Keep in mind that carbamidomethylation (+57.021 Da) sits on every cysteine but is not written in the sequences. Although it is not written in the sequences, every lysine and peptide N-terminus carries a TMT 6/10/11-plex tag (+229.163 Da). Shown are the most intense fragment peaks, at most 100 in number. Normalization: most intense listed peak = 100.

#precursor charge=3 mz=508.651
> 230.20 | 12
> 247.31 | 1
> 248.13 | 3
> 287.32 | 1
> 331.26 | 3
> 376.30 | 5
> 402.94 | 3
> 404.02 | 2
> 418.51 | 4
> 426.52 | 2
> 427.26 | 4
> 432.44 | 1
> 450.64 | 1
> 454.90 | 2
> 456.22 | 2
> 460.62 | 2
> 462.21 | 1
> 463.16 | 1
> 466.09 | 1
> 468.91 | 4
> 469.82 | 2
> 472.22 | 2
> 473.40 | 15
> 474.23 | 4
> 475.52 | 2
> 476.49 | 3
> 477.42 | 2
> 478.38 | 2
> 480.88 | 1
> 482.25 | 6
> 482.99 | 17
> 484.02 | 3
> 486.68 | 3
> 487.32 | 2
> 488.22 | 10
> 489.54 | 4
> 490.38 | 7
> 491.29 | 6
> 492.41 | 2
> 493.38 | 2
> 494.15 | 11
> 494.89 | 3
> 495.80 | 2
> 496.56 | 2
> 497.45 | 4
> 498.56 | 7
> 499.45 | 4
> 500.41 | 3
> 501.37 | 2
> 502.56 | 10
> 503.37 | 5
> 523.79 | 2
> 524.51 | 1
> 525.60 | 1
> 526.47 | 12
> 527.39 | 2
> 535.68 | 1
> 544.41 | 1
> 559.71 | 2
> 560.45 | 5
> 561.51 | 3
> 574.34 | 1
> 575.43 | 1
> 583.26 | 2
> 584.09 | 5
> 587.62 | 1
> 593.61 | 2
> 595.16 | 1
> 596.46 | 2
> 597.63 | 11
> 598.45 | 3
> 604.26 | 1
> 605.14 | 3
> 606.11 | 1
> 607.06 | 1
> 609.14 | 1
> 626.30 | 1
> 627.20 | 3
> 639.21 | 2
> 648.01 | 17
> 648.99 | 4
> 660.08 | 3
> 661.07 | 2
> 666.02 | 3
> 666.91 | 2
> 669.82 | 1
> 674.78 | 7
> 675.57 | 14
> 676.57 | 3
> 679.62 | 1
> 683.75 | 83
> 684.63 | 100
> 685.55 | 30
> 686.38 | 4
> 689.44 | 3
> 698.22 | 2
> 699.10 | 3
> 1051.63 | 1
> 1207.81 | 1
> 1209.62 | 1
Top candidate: TFKESPK
Match confidence: probable, 90%
Modified residues: only the fixed ones
Matched intensity: 14%
Cleavages seen: 6 of 6
From protein: Proliferation marker protein Ki-67 (MKI67, P46013)
Residues: 1067-1073
Ions assigned: y1 376.30; y2 473.40; y3 560.45; y4 689.44; y5(2+) 523.79; y6(2+) 597.63; b1 331.26; b4(2+) 482.99; b5(2+) 526.47; y2 isotope 474.23; y3 isotope 561.51

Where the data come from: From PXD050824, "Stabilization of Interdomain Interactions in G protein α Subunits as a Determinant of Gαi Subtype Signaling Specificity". The sample comes from Homo sapiens. Proteins were digested with trypsin. Instrument used: Orbitrap Fusion. Fragmentation used: CID. Low-resolution MS/MS; allow 0.5 m/z on fragment masses.